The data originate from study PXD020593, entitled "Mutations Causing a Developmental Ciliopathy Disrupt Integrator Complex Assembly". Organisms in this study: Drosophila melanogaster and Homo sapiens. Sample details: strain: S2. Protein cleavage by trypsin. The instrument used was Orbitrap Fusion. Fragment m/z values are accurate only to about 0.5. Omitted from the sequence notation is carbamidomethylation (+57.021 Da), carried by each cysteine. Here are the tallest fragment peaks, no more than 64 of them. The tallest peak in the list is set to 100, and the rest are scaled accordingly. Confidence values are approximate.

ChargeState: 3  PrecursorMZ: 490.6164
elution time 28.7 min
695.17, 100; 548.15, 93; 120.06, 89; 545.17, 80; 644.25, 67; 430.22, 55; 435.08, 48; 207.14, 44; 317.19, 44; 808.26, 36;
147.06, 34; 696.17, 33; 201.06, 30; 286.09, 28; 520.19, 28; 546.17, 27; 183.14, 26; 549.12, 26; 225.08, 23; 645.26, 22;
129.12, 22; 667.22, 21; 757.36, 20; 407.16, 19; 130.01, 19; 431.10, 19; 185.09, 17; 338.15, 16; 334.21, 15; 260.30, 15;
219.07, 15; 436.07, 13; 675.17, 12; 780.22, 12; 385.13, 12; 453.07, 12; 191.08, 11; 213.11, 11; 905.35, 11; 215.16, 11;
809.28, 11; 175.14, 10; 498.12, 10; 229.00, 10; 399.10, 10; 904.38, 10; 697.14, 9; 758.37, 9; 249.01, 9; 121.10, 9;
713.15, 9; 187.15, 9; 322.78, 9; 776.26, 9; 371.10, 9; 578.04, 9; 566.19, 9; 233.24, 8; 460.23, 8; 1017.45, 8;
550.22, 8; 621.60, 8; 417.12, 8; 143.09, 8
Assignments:
147.06,y1 +K
317.19,y3 +GI
430.22,y4 +L
545.17,y5 +D
644.25,y6 +V
322.78,y6²⁺
757.36,y7 +L
904.38,y8 +F
1017.45,y9 +L
578.04,y10²⁺ +H
621.60,y11²⁺ +S
229.00,b2 +EV
566.19,b5 +SHL
435.08,b4-H2O
548.15,b5-H2O
201.06,a2
453.07,b4 or y8²⁺
120.06,Imm-F
431.10,y4 iso1
436.07,b4-H2O iso1
546.17,y5 iso1
549.12,b5-H2O iso1
645.26,y6 iso1
758.37,y7 iso1
Likeliest peptide: EVSHLFLVDLGIK (0.99)
Mass error: -1.1 ppm
Share of listed intensity explained: 52%
Stretches of unproven order: E1-V2, G11-I12